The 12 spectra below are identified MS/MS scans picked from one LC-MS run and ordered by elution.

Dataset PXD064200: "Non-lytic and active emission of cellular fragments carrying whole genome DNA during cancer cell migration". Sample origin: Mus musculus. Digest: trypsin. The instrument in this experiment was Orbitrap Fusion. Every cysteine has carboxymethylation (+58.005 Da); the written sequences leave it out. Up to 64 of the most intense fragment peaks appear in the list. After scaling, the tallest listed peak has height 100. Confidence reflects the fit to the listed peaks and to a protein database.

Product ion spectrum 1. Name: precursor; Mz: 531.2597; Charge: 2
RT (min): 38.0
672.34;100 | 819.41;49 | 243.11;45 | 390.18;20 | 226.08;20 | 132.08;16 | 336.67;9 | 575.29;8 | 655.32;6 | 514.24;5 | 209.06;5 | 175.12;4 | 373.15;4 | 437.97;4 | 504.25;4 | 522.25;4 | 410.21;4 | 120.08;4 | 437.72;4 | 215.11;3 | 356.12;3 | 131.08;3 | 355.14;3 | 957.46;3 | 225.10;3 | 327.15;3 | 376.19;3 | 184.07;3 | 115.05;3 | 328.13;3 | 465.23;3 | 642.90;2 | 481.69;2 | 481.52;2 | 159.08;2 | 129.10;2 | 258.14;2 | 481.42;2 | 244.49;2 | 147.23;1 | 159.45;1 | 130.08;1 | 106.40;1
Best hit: NQFPAQSNR
How sure: 0.99
Theoretical neutral mass: 1060.5050 Da; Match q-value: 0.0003; Protein's organism: Mus musculus
Annotated peaks:
672.34  y6
819.41  y7
243.11  b2
390.18  b3
226.08  b2-17
336.67  y6(2+)
575.29  y5
655.32  y6-17
175.12  y1
373.15  b3-17
504.25  y4
522.25  precursor-18(2+)
410.21  y7(2+)
120.08  Imm-F
215.11  a2
225.10  b2-18
376.19  y3

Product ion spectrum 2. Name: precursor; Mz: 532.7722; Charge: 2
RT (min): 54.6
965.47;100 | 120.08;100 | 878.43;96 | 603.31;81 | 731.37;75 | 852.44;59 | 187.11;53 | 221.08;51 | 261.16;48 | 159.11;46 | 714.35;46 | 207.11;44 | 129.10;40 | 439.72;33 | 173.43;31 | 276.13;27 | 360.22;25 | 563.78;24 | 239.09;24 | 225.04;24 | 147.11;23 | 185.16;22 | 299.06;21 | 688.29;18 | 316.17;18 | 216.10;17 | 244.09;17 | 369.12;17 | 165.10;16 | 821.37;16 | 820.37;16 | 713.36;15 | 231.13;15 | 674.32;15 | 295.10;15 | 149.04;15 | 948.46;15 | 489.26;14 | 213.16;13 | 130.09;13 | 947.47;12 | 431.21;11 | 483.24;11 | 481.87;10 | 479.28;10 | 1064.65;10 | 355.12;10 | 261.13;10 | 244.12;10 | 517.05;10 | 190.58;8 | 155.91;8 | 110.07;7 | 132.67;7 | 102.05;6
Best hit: VSFQNEVNK
How sure: 0.99
Theoretical neutral mass: 1063.5298 Da; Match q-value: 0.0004; Protein's organism: Mus musculus
Annotated peaks:
965.47  y8
120.08  Imm-F
878.43  y7
603.31  y5
731.37  y6
187.11  b2
261.16  y2
159.11  a2
714.35  y6-17
129.10  y1-18
439.72  y7(2+)
276.13  int. FQ
360.22  y3
147.11  y1
688.29  b6-17
316.17  b3-18
216.10  int. NE-28
244.09  int. NE
713.36  y6-18
489.26  y4
130.09  y1-17
431.21  y7-17(2+)
483.24  y8(2+)
102.05  Imm-E

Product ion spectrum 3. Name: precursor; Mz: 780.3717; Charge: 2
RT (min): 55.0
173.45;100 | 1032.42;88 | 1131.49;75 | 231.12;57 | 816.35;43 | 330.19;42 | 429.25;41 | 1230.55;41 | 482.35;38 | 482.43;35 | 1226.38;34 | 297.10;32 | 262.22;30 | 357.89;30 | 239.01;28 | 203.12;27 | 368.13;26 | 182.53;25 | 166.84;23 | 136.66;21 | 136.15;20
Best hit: VMVVVTDGESHDGSK
How sure: 0.90
Theoretical neutral mass: 1558.7297 Da; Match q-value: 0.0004; Protein's organism: Mus musculus
Annotated peaks:
1032.42  y10
1131.49  y11
231.12  b2
816.35  y8
330.19  b3
429.25  b4
1230.55  y12
203.12  a2

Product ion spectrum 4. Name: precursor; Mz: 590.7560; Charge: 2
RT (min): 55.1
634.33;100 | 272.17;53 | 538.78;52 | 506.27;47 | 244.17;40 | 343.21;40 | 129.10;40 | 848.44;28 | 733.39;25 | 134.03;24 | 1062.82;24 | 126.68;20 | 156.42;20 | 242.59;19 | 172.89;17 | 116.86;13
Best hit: CGDNVQYAPR
How sure: 0.99
Theoretical neutral mass: 1179.4979 Da; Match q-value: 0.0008; Protein's organism: Mus musculus
Annotated peaks:
634.33  y5
272.17  y2
506.27  y4
343.21  y3
733.39  y6
134.03  a1

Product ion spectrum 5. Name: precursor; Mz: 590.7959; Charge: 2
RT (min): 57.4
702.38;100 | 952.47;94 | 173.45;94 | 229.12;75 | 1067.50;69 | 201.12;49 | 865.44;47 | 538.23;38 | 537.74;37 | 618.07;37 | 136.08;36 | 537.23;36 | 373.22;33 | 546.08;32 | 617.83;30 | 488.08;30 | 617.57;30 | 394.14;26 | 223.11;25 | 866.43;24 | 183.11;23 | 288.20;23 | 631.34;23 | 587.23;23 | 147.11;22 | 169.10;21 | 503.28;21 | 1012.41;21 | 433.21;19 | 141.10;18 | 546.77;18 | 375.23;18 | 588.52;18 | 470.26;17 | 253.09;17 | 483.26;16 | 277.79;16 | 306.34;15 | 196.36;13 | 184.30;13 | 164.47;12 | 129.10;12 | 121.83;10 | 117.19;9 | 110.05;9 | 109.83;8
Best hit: IDSYAQQDLK
How sure: 0.99
Theoretical neutral mass: 1179.5772 Da; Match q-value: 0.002; Protein's organism: Mus musculus
Annotated peaks:
702.38  y6
952.47  y8
229.12  b2
1067.50  y9
201.12  a2
865.44  y7
136.08  Imm-Y
631.34  y5
147.11  y1
503.28  y4
375.23  y3
129.10  y1-18

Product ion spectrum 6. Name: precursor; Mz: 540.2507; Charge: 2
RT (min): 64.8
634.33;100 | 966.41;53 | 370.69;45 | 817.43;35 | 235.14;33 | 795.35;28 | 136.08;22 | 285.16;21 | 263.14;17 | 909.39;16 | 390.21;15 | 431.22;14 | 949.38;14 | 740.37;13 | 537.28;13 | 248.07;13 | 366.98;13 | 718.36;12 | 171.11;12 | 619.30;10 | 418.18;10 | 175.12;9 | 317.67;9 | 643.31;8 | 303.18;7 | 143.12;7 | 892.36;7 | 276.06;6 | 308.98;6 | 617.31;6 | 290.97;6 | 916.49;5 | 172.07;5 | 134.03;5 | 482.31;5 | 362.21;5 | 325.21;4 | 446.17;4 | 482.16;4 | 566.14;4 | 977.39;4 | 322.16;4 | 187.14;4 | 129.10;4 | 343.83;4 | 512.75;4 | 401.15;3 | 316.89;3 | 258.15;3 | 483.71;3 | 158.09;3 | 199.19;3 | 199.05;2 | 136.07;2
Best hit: IGNCPFSQR
How sure: 0.99
Theoretical neutral mass: 1078.4866 Da; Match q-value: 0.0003
Annotated peaks:
634.33  y5
966.41  y8
795.35  y6
285.16  b3
909.39  y7
390.21  y3
949.38  y8-17
537.28  y4
248.07  int. NC-28
171.11  b2
418.18  a4
175.12  y1
317.67  y5(2+)
303.18  y2
143.12  a2
892.36  y7-17
276.06  int. NC
617.31  y5-17
172.07  int. GN
446.17  b4
483.71  y8(2+)
158.09  y1-17

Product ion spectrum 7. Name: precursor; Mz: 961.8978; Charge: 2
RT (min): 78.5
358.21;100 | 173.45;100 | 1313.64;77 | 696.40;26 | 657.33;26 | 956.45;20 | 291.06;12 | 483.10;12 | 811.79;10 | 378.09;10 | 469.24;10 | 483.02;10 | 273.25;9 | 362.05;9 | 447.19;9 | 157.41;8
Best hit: CESCAPGYEGNPIQPGGK
How sure: 0.90
Theoretical neutral mass: 1921.7822 Da; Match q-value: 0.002; Protein's organism: Mus musculus
Annotated peaks:
358.21  y4
1313.64  y13
696.40  y7
657.33  y13(2+)
291.06  b2
378.09  b3
469.24  y5-17
447.19  int. PGYE

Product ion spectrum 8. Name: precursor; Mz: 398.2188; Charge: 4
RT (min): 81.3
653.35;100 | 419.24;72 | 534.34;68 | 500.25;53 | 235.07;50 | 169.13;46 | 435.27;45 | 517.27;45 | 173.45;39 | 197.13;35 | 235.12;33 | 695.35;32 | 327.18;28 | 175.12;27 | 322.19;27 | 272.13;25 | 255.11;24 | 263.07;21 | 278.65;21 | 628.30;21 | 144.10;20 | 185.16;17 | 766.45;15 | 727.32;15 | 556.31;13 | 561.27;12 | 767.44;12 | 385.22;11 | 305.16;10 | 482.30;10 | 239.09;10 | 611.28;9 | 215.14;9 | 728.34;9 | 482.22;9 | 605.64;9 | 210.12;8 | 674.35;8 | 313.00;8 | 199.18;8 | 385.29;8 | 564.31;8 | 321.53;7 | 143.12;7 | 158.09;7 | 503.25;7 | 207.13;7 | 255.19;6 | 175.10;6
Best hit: DRLDQPVIPHPFR
How sure: 0.99
Theoretical neutral mass: 1588.8474 Da; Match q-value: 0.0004
Annotated peaks:
653.35  y5
419.24  y3
500.25  b4
169.13  int. PV-28
197.13  int. PV
235.12  int. PH
327.18  y5(2+)
175.12  y1
322.19  y2
272.13  b2
255.11  b2-17
278.65  y4(2+)
628.30  b5
556.31  y4
385.22  b3
305.16  y2-17
611.28  b5-17
210.12  y3(2+)
321.53  y8(3+)
158.09  y1-17
207.13  int. PH-28

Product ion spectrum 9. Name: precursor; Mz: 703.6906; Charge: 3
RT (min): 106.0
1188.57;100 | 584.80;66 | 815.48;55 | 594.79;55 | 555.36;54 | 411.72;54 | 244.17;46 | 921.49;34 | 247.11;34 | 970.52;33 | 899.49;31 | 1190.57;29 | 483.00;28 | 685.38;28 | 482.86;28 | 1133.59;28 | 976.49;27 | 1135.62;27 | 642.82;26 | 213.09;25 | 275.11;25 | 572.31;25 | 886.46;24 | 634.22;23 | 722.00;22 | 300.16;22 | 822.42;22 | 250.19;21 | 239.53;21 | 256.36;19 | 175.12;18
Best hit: VTHSFLHVPDCPYPLLGR
How sure: 0.90
Theoretical neutral mass: 2108.0513 Da; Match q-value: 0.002
Annotated peaks:
1188.57  y10
815.48  y7
594.79  y10(2+)
555.36  y5
411.72  b7(2+)
921.49  b8
976.49  y8
213.09  int. PD
822.42  b7
175.12  y1

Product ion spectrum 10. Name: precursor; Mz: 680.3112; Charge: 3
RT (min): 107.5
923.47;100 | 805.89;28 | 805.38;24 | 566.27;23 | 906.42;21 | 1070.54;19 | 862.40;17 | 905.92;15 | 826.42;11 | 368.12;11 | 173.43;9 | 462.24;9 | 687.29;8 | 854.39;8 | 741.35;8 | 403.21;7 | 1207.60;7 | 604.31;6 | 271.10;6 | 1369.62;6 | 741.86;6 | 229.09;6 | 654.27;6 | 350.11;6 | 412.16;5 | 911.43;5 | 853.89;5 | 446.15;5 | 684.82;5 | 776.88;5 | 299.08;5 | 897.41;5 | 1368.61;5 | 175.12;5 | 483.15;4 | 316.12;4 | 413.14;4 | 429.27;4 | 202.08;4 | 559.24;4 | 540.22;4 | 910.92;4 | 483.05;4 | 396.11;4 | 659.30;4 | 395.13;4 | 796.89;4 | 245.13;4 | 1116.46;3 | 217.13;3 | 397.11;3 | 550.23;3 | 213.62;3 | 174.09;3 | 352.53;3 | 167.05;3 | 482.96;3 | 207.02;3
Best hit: GGNSNGALCHFPFLYNNR
How sure: 0.99
Theoretical neutral mass: 2037.9115 Da; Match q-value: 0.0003; Protein's organism: Mus musculus
Annotated peaks:
923.47  y7
805.89  y13(2+) M+1
805.38  y13(2+)
566.27  y4
906.42  y15(2+) M+1
1070.54  y8
862.40  y14(2+)
905.92  y15(2+)
826.42  y6
462.24  y7(2+)
854.39  y14-17(2+) M+1
741.35  y11(2+)
403.21  y3
1207.60  y9
604.31  y9(2+)
1369.62  y10 M+1
229.09  b3
412.16  int. LCH
853.89  y14-17(2+)
446.15  int. CHF
684.82  y10(2+)
776.88  y12(2+)
299.08  int. CH
897.41  y15-17(2+)
1368.61  y10
175.12  y1
316.12  b4
413.14  b5-17
202.08  int. NS
540.22  b7-18
245.13  int. FP
1116.46  b11
217.13  int. FP-28
174.09  int. NS-28

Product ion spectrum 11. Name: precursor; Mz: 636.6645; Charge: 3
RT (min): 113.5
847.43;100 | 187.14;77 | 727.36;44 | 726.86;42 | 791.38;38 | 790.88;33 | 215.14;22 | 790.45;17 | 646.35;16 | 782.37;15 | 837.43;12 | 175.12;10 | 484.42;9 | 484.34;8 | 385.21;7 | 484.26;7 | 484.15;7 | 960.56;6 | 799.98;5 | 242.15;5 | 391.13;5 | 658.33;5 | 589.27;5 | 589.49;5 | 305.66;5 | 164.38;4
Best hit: TILQCALNRPAFFAER
How sure: 0.90
Theoretical neutral mass: 1906.9724 Da; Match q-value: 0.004; Protein's organism: Mus musculus
Annotated peaks:
847.43  y14(2+)
187.14  a2
727.36  y12(2+) M+1
726.86  y12(2+)
791.38  y13(2+) M+1
790.88  y13(2+)
215.14  b2
646.35  y11(2+)
782.37  y13-17(2+)
837.43  y7
175.12  y1

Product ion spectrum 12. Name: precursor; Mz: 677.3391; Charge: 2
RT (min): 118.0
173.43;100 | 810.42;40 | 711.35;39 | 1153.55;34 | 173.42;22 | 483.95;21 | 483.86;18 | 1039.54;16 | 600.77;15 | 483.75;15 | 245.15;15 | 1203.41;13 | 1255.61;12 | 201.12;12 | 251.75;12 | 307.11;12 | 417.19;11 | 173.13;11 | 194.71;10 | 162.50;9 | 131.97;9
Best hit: VTDDLVCLVYR
How sure: 0.90
Theoretical neutral mass: 1352.6646 Da; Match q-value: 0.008; Protein's organism: Mus musculus
Annotated peaks:
810.42  y6
711.35  y5
1153.55  y9
201.12  b2
173.13  a2